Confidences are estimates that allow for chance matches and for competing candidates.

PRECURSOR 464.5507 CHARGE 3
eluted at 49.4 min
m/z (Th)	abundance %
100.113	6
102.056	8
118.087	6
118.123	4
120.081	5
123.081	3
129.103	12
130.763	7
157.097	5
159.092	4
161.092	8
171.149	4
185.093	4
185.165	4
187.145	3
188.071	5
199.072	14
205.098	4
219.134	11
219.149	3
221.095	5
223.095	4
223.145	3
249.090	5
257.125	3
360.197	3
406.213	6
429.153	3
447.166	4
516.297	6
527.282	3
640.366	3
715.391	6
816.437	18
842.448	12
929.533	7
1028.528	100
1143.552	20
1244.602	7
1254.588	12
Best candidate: M[+15.9949]TDPDEVARRW
Confidence: 0.99
Not ruled out: n/a
Chemical formula: C58H90N18O20S
Monoisotopic mass: 1390.6299 Da
Intensity explained: 45%
Backbone bonds with an ion: 4 of 10
Precursor neutral mass: 1390.630 Da
Fragment matches: {"1028.528": "y8", "1143.552": "y9", "102.056": "imm. E", "1244.602": "y10", "249.090": "b2", "221.095": "a2", "159.092": "imm. W", "205.098": "y1", "185.093": "b2-CH4SO"}

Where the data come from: The material is from Homo sapiens. Sample conditions: material: leukemic blasts; clinical group: acute myeloid leukemia; extract: MHC class I peptides. No protease step here; the peptides were measured undigested. Acquisition was done on Q Exactive HF.